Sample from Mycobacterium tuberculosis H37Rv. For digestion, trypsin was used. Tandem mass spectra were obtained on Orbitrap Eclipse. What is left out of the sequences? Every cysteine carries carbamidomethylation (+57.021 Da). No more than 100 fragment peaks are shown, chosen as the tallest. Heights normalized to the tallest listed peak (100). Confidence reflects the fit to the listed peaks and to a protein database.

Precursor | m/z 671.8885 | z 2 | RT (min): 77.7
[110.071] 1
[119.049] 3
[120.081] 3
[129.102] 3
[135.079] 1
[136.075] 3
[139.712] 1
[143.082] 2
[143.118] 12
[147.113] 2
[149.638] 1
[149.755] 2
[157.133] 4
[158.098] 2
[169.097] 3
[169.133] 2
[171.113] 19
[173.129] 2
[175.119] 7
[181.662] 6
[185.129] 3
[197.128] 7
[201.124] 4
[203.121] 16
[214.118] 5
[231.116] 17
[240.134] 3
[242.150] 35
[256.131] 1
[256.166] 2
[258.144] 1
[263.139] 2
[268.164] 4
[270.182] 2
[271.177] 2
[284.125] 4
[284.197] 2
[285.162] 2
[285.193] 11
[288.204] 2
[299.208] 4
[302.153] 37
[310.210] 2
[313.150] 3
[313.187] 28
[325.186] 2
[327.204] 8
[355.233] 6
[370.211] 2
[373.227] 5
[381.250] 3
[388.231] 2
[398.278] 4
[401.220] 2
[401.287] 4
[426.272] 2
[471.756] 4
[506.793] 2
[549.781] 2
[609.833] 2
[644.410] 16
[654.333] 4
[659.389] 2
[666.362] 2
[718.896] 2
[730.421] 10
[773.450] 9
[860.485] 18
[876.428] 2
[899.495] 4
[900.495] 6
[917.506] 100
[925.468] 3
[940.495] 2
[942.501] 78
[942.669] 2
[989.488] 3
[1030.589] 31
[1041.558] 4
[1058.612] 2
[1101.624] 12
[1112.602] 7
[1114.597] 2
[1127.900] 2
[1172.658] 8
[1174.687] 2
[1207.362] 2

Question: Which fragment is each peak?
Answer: 143.082 [internal AA], 143.118 [a(2)], 157.133 [internal AI-CO], 171.113 [b(2)], 175.119 [y(1)], 185.129 [internal AI], 214.118 [internal AAA], 240.134 [internal IGS-H2O], 242.150 [b(3)], 256.166 [internal AAI], 258.144 [internal IGS], 271.177 [y(2)-NH3], 285.193 [a(4)], 288.204 [y(2)], 313.187 [b(4)], 327.204 [internal AAAI], 398.278 [a(5)], 401.287 [y(3)], 426.272 [b(5)], 506.793 [y(10)-H2O++], 644.410 [y(6)], 773.450 [y(7)], 860.485 [y(8)], 899.495 [y(9)-H2O], 917.506 [y(9)], 1030.589 [y(10)], 1101.624 [y(11)], 1172.658 [y(12)]

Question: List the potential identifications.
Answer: VAAAIGSEGSVLLR, 0.99
Likely interfering peptide: MVAVPDAASIAAAR (2+), giving 231.116 [b(2)], 302.153 [b(3)], 388.231 [y(4)], 401.220 [b(4)], 730.421 [y(8)], 942.501 [y(10)], 1112.602 [y(12)]